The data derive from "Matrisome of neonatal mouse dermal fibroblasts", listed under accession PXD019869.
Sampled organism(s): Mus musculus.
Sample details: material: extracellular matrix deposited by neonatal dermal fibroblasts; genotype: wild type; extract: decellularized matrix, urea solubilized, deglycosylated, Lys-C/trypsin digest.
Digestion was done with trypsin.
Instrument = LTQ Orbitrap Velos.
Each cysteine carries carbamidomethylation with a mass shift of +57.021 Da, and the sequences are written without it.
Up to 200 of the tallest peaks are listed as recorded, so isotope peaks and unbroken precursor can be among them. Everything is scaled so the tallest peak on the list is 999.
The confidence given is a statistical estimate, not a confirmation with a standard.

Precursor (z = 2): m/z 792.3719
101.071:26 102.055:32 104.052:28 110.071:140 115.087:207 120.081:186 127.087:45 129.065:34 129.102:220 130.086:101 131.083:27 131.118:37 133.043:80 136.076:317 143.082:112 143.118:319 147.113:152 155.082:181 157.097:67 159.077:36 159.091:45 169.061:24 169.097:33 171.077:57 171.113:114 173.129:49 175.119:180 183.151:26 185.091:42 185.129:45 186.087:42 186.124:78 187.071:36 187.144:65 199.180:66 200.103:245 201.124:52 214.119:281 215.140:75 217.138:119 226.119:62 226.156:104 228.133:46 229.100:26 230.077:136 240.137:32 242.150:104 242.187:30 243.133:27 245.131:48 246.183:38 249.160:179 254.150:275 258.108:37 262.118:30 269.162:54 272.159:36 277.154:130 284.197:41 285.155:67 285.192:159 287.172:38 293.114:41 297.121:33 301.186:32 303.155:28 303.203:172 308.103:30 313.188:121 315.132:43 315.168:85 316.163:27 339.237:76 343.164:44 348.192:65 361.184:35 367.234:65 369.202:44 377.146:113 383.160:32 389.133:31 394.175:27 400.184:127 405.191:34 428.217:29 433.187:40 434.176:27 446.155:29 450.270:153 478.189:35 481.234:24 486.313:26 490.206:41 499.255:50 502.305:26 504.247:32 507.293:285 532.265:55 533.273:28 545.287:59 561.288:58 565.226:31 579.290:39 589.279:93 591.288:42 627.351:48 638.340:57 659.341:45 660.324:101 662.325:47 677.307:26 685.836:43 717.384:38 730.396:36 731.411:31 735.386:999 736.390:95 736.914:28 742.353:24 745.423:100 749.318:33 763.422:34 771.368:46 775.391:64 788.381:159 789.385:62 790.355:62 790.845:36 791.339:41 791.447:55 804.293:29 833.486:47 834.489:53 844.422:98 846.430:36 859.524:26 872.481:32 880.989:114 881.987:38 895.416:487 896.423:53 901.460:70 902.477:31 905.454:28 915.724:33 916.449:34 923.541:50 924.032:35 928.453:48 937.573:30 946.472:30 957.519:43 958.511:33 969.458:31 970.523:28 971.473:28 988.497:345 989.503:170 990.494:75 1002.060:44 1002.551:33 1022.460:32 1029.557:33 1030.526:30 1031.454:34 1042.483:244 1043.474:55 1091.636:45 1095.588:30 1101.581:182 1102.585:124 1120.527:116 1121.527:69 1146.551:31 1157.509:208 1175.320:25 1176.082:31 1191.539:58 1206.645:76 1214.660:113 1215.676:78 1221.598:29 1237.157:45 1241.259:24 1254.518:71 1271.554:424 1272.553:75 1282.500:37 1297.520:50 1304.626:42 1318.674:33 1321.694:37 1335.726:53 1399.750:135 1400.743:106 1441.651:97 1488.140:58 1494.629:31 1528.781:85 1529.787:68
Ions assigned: 147.113 [y1 +K]; 246.183 [y2 +V]; 303.203 [y3 +G]; 450.270 [y4 +F]; 507.293 [y5 +G]; 638.340 [y6 +M]; 735.386 [y7 +P]; 895.416 [y8 +C]; 1042.483 [y9 +F]; 1157.509 [y10 +D]; 1271.554 [y11 +N]; 1441.651 [y13 +GI]; 143.082 [b1 +[Carbamyl]-V]; 200.103 [b2 +G]; 313.188 [b3 +I]; 129.102 [y1-H2O]; 130.086 [y1-NH3]; 1254.518 [y11-NH3]; 115.087 [a1]; 285.192 [a3]; 262.118 [int. GFG]; 285.155 [int. GIN]; 343.164 [int. IND]; 377.146 [int. NDF]; 389.133 [int. CPM]; 400.184 [int. GIND]; 433.187 [int. PMGF]; 446.155 [int. CPMG]; 589.279 [int. PMGFGV]; 104.052 [immonium M]; 120.081 [immonium F]; 133.043 [immonium C(cam)]; 736.390 [y7 isotope]; 896.423 [y8 isotope]; 1272.553 [y11 isotope]
Peptide candidates:
  [Carbamyl]-VGINDFCPMGFGVK (confidence 90%)
Precursor mass error: +1.3 ppm
From protein: Biglycan (Bgn, P28653)
Residues: 316-329
Protein's organism: Mus musculus
Precursor neutral mass: 1582.729 Da